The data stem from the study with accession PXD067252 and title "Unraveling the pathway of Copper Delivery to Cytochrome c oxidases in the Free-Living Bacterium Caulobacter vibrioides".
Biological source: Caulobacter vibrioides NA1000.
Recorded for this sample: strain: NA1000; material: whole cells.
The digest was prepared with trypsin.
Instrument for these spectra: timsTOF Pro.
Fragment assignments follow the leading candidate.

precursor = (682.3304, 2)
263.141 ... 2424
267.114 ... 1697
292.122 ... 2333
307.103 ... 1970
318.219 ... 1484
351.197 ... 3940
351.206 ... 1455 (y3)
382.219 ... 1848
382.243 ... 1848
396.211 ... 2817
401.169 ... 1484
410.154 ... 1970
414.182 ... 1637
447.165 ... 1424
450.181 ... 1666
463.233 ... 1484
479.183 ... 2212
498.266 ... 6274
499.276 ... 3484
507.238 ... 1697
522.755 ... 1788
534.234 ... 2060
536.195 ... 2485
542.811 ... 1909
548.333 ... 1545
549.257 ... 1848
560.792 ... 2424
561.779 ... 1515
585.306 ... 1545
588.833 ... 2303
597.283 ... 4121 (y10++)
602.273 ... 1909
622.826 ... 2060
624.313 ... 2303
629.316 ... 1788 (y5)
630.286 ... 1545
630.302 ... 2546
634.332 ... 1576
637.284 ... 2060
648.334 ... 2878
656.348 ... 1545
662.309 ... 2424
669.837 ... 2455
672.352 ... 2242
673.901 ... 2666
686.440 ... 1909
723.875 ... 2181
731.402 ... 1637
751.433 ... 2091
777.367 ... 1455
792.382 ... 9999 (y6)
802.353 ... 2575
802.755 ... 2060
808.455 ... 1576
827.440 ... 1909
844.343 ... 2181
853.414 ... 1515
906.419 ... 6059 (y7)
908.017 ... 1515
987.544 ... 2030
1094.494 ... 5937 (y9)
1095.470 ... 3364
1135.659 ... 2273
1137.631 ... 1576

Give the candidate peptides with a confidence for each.
LGVGMNYMFFGK
P(correct): 99%
Competing matches: nothing close

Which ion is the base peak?
The ion y6 gives the peak at m/z 792.382; it corresponds to the last 6 residues (YMFFGK), charge 1+.

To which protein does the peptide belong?
Choline dehydrogenase (CCNA_02725, A0A0H3CBD0), residues 323 to 334.

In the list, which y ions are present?
y3, y5, y6, y7, y9 and y10.

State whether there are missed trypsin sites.
Count: 0.